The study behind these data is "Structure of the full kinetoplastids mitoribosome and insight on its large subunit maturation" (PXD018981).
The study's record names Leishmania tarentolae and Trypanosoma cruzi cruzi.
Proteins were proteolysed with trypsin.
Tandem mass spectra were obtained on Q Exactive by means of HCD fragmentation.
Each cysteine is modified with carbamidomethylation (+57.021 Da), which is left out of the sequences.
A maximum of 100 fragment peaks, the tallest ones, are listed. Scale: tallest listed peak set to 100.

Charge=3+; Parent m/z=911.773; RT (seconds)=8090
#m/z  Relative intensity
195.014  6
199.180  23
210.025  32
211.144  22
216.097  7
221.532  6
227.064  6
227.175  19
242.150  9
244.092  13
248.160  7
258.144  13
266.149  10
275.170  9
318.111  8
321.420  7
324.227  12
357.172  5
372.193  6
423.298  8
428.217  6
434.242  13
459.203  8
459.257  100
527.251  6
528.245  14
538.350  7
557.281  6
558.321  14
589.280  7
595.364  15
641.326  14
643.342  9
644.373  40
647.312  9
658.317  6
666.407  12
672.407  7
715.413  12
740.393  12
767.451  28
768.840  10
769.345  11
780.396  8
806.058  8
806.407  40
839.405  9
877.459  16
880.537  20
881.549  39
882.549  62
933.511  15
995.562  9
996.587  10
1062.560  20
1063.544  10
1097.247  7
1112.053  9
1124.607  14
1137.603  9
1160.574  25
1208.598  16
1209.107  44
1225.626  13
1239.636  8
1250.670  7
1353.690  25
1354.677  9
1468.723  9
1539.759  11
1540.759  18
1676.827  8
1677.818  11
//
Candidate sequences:
#1 DAMPPAFDIVHWNDEDITAGHLLR, 99%
Formula: C122H181N33O37S
Monoisotopic mass: 2732.3017 Da
Explained intensity: 22%
Backbone bonds with an ion: 12 of 23
Peak identities:
* 318.111 = b3
* 538.350 = y4
* 595.364 = y5
* 666.407 = y6
* 767.451 = y7
* 880.537 = y8
* 995.562 = y9
* 1124.607 = y10
* 1208.598 = y21(2+)
* 1209.107 = y21(2+) iso1
* 1239.636 = y11
* 1353.690 = y12
* 1539.759 = y13
* 1540.759 = y13 iso1
* 1676.827 = y14
Probably mixed in: LLEDQYEFAAPLWTK, charge 2, m/z 912.47; its peaks: b2 227.175, y2 248.160, y3 434.242, y5 644.373, y6 715.413, y9 1062.560, y10 1225.626, b14 1677.818